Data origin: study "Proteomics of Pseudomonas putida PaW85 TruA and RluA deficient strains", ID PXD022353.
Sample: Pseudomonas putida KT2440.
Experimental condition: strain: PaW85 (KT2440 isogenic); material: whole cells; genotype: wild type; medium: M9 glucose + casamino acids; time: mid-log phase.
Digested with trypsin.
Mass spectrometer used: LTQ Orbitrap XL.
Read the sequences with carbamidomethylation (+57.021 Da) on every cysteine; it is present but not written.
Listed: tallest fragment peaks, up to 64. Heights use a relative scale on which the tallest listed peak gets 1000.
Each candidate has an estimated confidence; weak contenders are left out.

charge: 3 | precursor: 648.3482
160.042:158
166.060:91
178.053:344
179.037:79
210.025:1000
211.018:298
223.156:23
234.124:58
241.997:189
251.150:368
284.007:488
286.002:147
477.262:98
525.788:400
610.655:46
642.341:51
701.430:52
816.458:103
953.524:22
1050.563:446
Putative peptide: LHTEIEAVPHDSNLIVR, good
Modified residues: none; Chemical formula: C85H139N25O27; Monoisotopic mass: 1942.0272 Da; Matched intensity: 36%; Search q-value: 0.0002; Protein: 4-diphosphocytidyl-2-C-methyl-D-erythritol kinase (ispE, Q88PX5); Position in protein: 54-70; Protein's organism: Pseudomonas putida; Neutral mass: 1942.023 Da; Stretches of unproven order: T3-V8, S12-R17
Matched peaks: 223.156 (a2); 251.150 (b2); 477.262 (y8++); 525.788 (y9++); 610.655 (y16+++); 642.341 (p-H2O+++); 701.430 (y6); 816.458 (y7); 953.524 (y8); 1050.563 (y9)